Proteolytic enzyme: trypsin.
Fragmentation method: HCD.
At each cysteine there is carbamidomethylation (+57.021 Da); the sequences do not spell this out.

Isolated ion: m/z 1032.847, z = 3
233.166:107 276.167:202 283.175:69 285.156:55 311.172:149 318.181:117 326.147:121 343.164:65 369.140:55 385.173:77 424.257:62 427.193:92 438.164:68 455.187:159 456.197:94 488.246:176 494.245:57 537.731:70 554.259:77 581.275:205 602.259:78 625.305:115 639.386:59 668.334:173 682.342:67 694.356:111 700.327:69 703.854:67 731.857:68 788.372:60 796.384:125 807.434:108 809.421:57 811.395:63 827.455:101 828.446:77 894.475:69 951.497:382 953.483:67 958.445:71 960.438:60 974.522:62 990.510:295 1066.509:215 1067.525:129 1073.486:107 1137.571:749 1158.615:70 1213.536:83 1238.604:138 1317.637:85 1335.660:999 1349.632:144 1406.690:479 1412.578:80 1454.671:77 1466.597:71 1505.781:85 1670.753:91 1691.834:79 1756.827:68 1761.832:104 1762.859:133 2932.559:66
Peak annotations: 1335.66 (y13), 1137.57 (b10), 1406.69 (y14), 951.50 (y9), 990.51 (b9), 1066.51 (y10), 581.28 (y5), 668.33 (y13++), 455.19 (PNNE internal), 1238.60 (y12), 796.38 (b14++), 326.15 (STH internal), 318.18 (b3), 694.36 (y6), 807.43 (y7), 233.17 (a2), 1761.83 (b16), 827.46 (b8), 1317.64 (y13-H2O), 1505.78 (y15), 554.26 (PNNEV internal), 385.17 (PTAD internal), 894.48 (y8), 731.86 (b13++), 703.85 (y14++), 343.16 (NEV internal), 809.42 (b8-H2O), 494.25 (y4)
Leading candidate: FLGLSTHAYFPNNEVAPTADGSLISTMSR 0.99
PTMs: none
Elemental formula: C137H210N36O44S
Calculated mass: 3095.5022 Da
Matched intensity: 63%
Bond coverage: 16 of 28
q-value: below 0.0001
Precursor neutral mass: 3095.519 Da
Order taken from the database: F1-G3, L4-A8, P11-N13, T18-A19, T26-R29